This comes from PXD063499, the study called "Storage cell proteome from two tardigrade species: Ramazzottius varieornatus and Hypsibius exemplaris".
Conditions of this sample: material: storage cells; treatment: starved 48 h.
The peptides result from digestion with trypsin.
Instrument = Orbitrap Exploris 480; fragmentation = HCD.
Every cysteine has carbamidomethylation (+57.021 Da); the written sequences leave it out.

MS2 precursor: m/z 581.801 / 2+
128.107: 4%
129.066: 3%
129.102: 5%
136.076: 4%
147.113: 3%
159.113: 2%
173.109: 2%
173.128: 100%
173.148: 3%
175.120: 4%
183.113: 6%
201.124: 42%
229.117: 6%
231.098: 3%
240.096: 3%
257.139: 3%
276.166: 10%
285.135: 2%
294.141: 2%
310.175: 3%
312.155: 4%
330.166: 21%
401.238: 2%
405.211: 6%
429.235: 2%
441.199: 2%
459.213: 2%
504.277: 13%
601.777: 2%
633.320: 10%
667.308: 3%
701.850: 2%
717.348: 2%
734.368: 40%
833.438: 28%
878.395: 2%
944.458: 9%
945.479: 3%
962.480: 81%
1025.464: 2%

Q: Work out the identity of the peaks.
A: 173.128 a2; 175.120 y1; 183.113 b2-H2O; 201.124 b2; 229.117 int VE; 231.098 int TE; 276.166 y2; 312.155 b3-H2O; 330.166 b3; 401.238 a4; 405.211 y3; 429.235 b4; 504.277 y4; 633.320 y5; 717.348 y6-NH3; 734.368 y6; 833.438 y7; 962.480 y8

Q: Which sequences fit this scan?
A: TVEVTEVETR
Probability correct: 99%